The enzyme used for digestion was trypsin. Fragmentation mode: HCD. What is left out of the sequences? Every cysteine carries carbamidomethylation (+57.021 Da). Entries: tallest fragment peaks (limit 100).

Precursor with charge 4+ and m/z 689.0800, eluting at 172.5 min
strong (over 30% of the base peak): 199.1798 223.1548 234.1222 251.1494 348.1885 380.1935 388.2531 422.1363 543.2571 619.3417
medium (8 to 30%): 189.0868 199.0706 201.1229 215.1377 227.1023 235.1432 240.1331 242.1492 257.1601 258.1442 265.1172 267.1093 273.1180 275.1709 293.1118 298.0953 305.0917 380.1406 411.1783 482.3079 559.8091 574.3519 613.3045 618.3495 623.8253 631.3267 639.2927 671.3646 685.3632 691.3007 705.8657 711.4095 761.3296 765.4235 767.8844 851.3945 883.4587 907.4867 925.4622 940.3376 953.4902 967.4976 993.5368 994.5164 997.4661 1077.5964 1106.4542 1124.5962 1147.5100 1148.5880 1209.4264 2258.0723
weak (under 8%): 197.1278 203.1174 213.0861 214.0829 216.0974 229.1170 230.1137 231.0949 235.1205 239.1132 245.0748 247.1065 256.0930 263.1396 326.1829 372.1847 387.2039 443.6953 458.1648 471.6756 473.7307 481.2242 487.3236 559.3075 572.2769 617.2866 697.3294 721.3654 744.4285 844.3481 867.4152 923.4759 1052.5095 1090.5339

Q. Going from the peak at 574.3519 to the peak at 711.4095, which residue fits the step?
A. The gap equals 137.0576 and corresponds to histidine (H), which has a residue mass of 137.0589.

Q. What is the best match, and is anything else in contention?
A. IHEYM[Oxidation]ATEDLICHLQGDHSVLQK 0.99

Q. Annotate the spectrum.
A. y2+ = 275.1709; y3+ = 388.2531; y4+ = 487.3236; y5+ = 574.3519; y6+ = 711.4095; y8+ = 883.4587; y10+ = 1124.5962; y11++ = 631.3267; y13++ = 767.8844; b2+ = 251.1494; b3+ = 380.1935; b4+ = 543.2571; b6+ = 761.3296; b9+ = 1106.4542; y2-H2O+ = 257.1601; y2-NH3+ = 258.1442; b6-CH4SO+ = 697.3294; a2+ = 223.1548; LIC internal = 387.2039; ICH internal = 411.1783